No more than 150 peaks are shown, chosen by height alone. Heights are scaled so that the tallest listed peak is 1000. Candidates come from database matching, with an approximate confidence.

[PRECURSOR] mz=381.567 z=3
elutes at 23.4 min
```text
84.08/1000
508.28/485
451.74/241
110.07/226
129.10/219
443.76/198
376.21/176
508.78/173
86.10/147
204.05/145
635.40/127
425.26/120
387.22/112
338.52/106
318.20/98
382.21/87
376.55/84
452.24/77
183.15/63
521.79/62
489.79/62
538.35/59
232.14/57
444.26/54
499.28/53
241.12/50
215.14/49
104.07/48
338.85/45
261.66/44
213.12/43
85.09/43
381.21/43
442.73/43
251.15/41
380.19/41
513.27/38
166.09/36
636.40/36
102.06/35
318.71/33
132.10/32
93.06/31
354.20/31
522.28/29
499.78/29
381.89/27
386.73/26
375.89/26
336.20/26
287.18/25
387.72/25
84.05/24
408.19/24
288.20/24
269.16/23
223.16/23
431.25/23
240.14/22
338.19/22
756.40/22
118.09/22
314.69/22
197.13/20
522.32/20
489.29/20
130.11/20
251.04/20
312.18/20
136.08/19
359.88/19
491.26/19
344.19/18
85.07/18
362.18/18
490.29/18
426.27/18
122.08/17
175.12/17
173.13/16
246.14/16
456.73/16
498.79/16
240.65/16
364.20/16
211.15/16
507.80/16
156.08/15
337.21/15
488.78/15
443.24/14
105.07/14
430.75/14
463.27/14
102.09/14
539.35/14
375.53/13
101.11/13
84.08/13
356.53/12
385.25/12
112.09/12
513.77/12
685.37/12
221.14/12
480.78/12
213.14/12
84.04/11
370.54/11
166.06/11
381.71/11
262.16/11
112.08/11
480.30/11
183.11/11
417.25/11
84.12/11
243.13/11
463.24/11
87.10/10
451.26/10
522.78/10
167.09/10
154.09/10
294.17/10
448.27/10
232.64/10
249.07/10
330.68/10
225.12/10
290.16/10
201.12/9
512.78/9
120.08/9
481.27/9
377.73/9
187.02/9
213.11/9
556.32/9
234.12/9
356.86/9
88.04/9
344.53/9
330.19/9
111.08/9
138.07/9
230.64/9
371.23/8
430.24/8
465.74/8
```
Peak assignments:
  84.05 immonium E-H2O
  84.08 immonium K-NH3
  85.09 immonium K-NH3 iso1
  86.10 immonium L/I
  87.10 immonium L/I iso1
  101.11 a1
  102.06 immonium E
  110.07 immonium H
  111.08 immonium H iso1
  112.09 immonium R-NH3
  132.10 y1
  213.14 y3^2
  240.14 b2-H2O
  241.12 b2-NH3
  246.14 b4-NH3^2
  288.20 y2
  294.17 b5-H2O^2
  318.20 y5^2
  318.71 y5^2 iso1
  354.20 b3-NH3
  362.18 int(ELH-H2O)
  371.23 b3
  375.89 p-NH3^3
  380.19 int(ELH)
  386.73 y6^2
  425.26 y3
  426.27 y3 iso1
  491.26 b4-NH3
  498.79 y8-H2O^2
  507.80 y8^2
  538.35 y4
  539.35 y4 iso1
  635.40 y5
  636.40 y5 iso1
Suggested sequence: KELHPLHRL
Conf.: near certain, 99%
PTMs: none; Theoretical neutral mass: 1141.6720 Da; Cleavages seen: 7 of 8; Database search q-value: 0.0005; Protein match: Pseudouridylate synthase RPUSD2 (RPUSD2, Q8IZ73); Protein's organism: Homo sapiens; Order not fixed by the main ion series: E2-L3

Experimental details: Organism: Homo sapiens. Conditions of this sample: strain: HAP1; material: cultured cells; extract: HLA class I immunopeptides (W6/32 immunoprecipitation). The analysis was done without digesting the sample with a protease. Instrument used: Q Exactive HF. Fragmentation used: HCD.